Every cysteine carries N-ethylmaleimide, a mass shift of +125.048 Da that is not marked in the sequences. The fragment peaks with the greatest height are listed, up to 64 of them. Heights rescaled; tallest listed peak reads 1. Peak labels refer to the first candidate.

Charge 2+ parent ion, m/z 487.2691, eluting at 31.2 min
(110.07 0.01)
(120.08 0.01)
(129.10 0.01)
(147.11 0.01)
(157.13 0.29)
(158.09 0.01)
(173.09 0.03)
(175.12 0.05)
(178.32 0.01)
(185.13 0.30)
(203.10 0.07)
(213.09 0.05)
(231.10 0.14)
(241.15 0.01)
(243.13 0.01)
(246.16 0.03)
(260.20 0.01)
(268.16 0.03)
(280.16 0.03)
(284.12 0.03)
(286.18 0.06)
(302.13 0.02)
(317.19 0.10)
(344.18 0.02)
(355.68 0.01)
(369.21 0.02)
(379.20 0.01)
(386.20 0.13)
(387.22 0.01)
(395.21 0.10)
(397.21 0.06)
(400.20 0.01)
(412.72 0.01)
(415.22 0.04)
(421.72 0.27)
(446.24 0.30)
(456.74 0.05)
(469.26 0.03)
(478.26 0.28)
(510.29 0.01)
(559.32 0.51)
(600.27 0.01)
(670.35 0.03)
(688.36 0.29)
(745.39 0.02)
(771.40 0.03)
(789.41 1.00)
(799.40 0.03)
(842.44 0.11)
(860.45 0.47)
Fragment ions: y1 +R 175.12 | y2 +A 246.16 | y3 +A 317.19 | y4 +E 446.24 | y5 +I 559.32 | y5^2+ 280.16 | y6 +E 688.36 | y7 +T 789.41 | y7^2+ 395.21 | y8 +A 860.45 | b2 +IA 185.13 | b3 +T 286.18 | b4 +E 415.22 | y1-NH3 158.09 | y6-H2O 670.35 | y7-H2O 771.40 | y7-H2O^2+ 386.20 | y8-H2O 842.44 | y8-H2O^2+ 421.72 | b3-H2O 268.16 | b4-H2O 397.21 | b5-H2O 510.29 | a2 157.13 | a4 387.22 | precursor-H2O^2+ 478.26 | int(AT) 173.09 | int(TE-CO) 203.10 | int(TE-H2O) 213.09 | int(TE) 231.10 | int(EI) 243.13 | int(ATE-H2O) 284.12 | int(ATE) 302.13 | int(TEI) 344.18
Suggested sequence: IATEIEAAR
Confidence: 0.99
Other candidates: none
Calculated mass: 972.5240 Da | Explained intensity: 94% | Bonds covered: 8 of 8 | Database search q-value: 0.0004 | Neutral mass: 972.524 Da | Residues the ladder does not order: none

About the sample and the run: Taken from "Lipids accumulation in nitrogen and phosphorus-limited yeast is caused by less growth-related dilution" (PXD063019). Species in the dataset: Yarrowia lipolytica and Rhodotorula toruloides. Sample details: strain: IFO0880; material: cells; method: label-free data-dependent acquisition, Orbitrap Fusion Lumos. The protease used was trypsin. The peptide ions were fragmented by HCD.